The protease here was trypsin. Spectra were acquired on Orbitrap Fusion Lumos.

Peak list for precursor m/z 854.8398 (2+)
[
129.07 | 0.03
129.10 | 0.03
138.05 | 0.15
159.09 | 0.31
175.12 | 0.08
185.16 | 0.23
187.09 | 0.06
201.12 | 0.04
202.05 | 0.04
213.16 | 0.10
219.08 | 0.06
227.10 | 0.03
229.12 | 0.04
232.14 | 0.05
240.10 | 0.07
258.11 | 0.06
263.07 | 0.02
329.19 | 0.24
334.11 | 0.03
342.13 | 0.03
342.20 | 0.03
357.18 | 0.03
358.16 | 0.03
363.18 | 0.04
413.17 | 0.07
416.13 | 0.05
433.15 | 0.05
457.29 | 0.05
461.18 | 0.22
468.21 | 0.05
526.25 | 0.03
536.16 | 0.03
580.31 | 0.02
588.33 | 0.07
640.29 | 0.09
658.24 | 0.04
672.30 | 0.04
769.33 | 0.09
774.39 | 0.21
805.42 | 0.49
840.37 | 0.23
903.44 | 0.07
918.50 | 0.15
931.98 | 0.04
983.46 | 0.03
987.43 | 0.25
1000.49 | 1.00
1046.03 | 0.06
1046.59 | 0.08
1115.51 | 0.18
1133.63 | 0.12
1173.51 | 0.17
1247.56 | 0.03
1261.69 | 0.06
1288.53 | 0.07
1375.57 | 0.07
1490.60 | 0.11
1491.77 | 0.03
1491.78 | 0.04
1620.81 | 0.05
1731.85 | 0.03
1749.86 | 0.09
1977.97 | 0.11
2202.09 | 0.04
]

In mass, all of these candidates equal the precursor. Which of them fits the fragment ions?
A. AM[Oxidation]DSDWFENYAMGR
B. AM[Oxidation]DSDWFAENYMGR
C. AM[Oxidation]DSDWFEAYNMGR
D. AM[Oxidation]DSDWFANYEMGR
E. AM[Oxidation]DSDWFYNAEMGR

Choose B, AM[Oxidation]DSDWFAENYMGR. b and y ion matches: 12 for A, 15 for B, 13 for C, 13 for D and 12 for E.

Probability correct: 99%
Marked peaks:
159.09  immonium W
987.43  y8
840.37  y7
1173.51  y9
1490.60  y12
769.33  y6
640.29  y5
175.12  y1
1288.53  y10
1375.57  y11
219.08  b2
232.14  y2
363.18  y3
334.11  b3
526.25  y4
536.16  b5
Likely interfering peptide: LVEQLDIEETEQSKLPQYLER [z=3] - b2 213.16, b3 342.20, y4 580.31, y6 805.42, y7 918.50, y9 1133.63, y10 1261.69, y12 1491.78, y13 1620.81, y14 1749.86, y16 1977.97